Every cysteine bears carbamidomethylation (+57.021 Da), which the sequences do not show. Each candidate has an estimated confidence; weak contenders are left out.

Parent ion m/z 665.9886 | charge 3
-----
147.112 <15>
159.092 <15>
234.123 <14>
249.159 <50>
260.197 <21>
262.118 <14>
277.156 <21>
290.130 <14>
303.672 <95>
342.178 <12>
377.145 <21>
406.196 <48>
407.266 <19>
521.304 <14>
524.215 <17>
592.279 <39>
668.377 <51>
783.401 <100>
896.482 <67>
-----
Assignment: YLEWMYDVLDFNFLK (99%)
Explained intensity: 81%; Bonds covered: 10 of 14; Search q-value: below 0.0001; From protein: Acyl-[acyl-carrier-protein] thioesterase (IGS65_001560, A0AAX1K3G6); Protein positions: 175-189; Neutral mass: 1994.944 Da; Residues the ladder does not order: Y1-L2, M5-V8
Annotated peaks:
-----
147.112 <15> y1
159.092 <15> immonium W
234.123 <14> int(FN-CO)
249.159 <50> a2
260.197 <21> y2
262.118 <14> int(FN)
277.156 <21> b2
290.130 <14> ?
303.672 <95> ?
342.178 <12> ?
377.145 <21> int(DFN)
406.196 <48> b3
407.266 <19> y3
521.304 <14> y4
524.215 <17> int(DFNF)
592.279 <39> b4
668.377 <51> y5
783.401 <100> y6
896.482 <67> y7
-----

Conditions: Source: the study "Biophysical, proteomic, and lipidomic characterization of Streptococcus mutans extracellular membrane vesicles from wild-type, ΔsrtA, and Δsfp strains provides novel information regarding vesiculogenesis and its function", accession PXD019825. This sample is of Streptococcus mutans serotype C origin. Recorded for this sample: material: cytoplasmic membrane; medium: Terleckyj defined medium; genotype: wild type. The digest was prepared with trypsin. Acquisition was done on Q Exactive HF.